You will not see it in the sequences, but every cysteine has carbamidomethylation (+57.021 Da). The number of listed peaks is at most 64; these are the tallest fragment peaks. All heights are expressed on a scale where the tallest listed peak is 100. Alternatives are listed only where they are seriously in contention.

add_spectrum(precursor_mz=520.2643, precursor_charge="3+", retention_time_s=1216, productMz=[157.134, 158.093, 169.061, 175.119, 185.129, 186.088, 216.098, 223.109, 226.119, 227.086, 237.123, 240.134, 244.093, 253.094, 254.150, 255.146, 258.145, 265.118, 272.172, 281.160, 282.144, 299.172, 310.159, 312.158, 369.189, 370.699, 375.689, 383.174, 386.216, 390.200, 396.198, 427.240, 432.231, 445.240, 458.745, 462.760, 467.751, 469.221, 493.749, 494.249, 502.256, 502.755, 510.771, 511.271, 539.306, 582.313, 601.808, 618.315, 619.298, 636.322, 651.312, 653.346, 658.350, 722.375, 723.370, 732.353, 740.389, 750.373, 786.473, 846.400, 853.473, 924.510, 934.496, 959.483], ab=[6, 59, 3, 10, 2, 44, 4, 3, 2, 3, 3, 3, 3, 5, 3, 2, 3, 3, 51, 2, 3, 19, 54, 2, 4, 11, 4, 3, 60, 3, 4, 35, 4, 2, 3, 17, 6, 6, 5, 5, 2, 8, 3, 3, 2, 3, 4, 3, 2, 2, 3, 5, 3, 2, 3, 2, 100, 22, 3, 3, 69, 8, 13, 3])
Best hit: NEIDKLNNDINEK 0.90
Mods: none | Elemental formula: C64H107N19O26 | Theoretical neutral mass: 1557.7635 Da | Precursor mass error: +4.9 ppm | Share of listed intensity explained: 4% | Bond coverage: 7 of 12 | Observed mass: 1557.771 Da
What each peak is: a2 (216.098), b2 (244.093), y2-H2O (258.145), y3 (390.200), y10²⁺ (601.808), y5 (618.315), y11²⁺ (658.350), y6 (732.353), y7 (846.400), y8 (959.483)

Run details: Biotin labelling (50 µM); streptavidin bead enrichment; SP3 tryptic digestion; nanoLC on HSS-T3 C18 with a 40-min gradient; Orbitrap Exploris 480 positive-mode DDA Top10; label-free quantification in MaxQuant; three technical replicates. Recorded for this sample: organism: Plasmodium falciparum; strain: NF54; extract: streptavidin pull-down of biotinylated proteins; method: nanoLC-MS/MS Orbitrap Exploris 480 DDA positive mode. Digested with trypsin. Fragmentation = HCD.